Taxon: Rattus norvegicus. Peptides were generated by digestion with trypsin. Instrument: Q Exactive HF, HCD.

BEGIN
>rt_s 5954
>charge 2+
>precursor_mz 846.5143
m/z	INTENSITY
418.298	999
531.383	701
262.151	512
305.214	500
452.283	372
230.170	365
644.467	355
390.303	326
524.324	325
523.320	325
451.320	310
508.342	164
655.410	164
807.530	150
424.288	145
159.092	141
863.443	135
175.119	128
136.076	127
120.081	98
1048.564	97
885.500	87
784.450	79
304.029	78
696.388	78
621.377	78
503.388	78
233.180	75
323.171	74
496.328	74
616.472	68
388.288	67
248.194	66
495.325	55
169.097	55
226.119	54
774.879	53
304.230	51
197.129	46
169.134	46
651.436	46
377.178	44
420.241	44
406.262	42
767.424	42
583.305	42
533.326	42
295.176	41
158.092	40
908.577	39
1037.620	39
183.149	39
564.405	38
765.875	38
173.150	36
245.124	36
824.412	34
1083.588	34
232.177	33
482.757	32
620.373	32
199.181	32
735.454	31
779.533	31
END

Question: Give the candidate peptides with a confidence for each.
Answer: [+304.2071]-LLIYTEFGK[+304.2071], probability 99%

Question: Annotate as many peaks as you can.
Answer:
* 451.320 = y1
* 508.342 = y2
* 655.410 = y3
* 784.450 = y4
* 885.500 = y5
* 1048.564 = y6
* 418.298 = b1
* 531.383 = b2
* 644.467 = b3
* 807.530 = b4
* 908.577 = b5
* 1037.620 = b6
* 767.424 = y4-NH3
* 390.303 = a1
* 503.388 = a2
* 616.472 = a3
* 779.533 = a4
* 120.081 = immonium F
* 136.076 = immonium Y
* 305.214 = tag ion

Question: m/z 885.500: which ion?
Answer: You are looking at y5 at m/z 885.500, which corresponds to the last 5 residues (TEFGK), charge 1+.

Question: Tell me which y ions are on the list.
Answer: y1, y2, y3, y4, y5 and y6.

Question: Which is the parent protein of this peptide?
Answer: Homogentisate 1,2-dioxygenase (Hgd, A6IR88), residues 163 to 171.